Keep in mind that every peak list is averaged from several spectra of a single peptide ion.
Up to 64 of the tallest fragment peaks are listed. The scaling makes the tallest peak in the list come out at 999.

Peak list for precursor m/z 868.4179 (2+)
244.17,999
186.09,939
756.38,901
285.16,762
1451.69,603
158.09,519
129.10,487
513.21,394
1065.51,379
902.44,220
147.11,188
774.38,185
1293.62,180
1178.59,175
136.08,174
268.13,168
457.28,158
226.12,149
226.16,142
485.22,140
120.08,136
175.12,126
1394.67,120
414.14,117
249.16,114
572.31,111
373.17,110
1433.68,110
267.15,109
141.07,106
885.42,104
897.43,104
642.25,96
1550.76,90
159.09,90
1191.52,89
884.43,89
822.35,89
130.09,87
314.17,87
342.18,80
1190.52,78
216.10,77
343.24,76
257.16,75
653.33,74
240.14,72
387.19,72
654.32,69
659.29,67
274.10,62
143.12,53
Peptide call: NAVGTDLYQW[Oxidation]DNVPK
P(correct): 0.99
Modified residues: oxidation on W10
Chemical formula: C77H114N20O26
Calculated mass: 1734.8213 Da
Share of listed intensity explained: 81%
Cleavages seen: 13 of 14
Protein match: Ferrienterobactin receptor (fepA, P05825)
Taxon: Escherichia coli
Stretches of unproven order: N1-A2
Annotation:
129.10: y1-H2O
130.09: y1-NH3
136.08: Imm-Y
147.11: y1
158.09: a2
159.09: Imm-W
186.09: b2
226.16: y2-H2O
244.17: y2
257.16: a3
267.15: b3-H2O
268.13: b3-NH3
274.10: int(GTD)
285.16: b3
342.18: b4
343.24: y3
373.17: int(VGTD)
387.19: int(GTDL)
457.28: y4
572.31: y5
653.33: b7-H2O
654.32: b7-NH3
756.38: y6-H2O
774.38: y6
884.43: y7-H2O
885.42: y7-NH3
902.44: y7
1065.51: y8
1178.59: y9
1293.62: y10
1394.67: y11
1433.68: y12-H2O
1451.69: y12
1550.76: y13

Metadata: Sample species: Escherichia coli. The spectra were recorded with HCD fragmentation.